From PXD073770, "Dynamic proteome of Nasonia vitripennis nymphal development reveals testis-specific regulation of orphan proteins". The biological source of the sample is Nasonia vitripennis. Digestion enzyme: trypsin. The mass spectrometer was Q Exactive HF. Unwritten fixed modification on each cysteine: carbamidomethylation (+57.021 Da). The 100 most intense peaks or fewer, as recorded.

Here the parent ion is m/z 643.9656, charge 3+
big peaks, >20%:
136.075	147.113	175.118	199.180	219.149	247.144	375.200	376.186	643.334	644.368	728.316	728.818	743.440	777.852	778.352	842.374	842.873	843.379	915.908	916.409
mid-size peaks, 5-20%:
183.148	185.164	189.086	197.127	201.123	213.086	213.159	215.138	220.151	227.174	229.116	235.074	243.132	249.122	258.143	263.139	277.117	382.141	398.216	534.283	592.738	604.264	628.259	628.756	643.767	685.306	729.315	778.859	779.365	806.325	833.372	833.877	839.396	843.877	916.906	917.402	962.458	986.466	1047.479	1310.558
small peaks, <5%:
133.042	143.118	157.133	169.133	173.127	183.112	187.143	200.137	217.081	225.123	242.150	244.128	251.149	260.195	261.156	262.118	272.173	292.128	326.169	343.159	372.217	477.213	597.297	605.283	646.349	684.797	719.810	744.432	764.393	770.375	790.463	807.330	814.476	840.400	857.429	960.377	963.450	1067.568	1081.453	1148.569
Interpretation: VFEVSLADLQSDNDAER and a sodium ion in place of a proton (+21.982 Da), position not fixed by the fragments
Reliability: 0.90
Ion assignments: 173.127 -> SL-CO internal; 175.118 -> y1; 183.112 -> SL-H2O internal; 201.123 -> SL internal; 219.149 -> a2; 220.151 -> a2 isotope; 229.116 -> EV internal; 242.150 -> LQ internal; 247.144 -> b2; 249.122 -> FE-CO internal; 277.117 -> FE internal; 375.200 -> y3; 376.186 -> b3; 592.738 -> y10 2+; 604.264 -> y5; 628.259 -> y11 2+; 628.756 -> y11 2+ isotope; 684.797 -> y12 2+; 719.810 -> y13-NH3 2+; 728.316 -> y13 2+; 728.818 -> y13 2+ isotope; 729.315 -> y13 2+ 2nd isotope; 777.852 -> y14 2+; 778.352 -> y14 2+ isotope; 778.859 -> y14 2+ 2nd isotope; 779.365 -> y14 2+ 3rd isotope; 806.325 -> y7; 807.330 -> y7 isotope; 833.372 -> y15-H2O 2+; 833.877 -> y15-H2O 2+ isotope; 842.374 -> y15 2+; 842.873 -> y15 2+ isotope; 843.379 -> y15 2+ 2nd isotope; 843.877 -> y15 2+ 3rd isotope; 915.908 -> y16 2+; 916.409 -> y16 2+ isotope; 916.906 -> y16 2+ 2nd isotope; 917.402 -> y16 2+ 3rd isotope; 1047.479 -> y9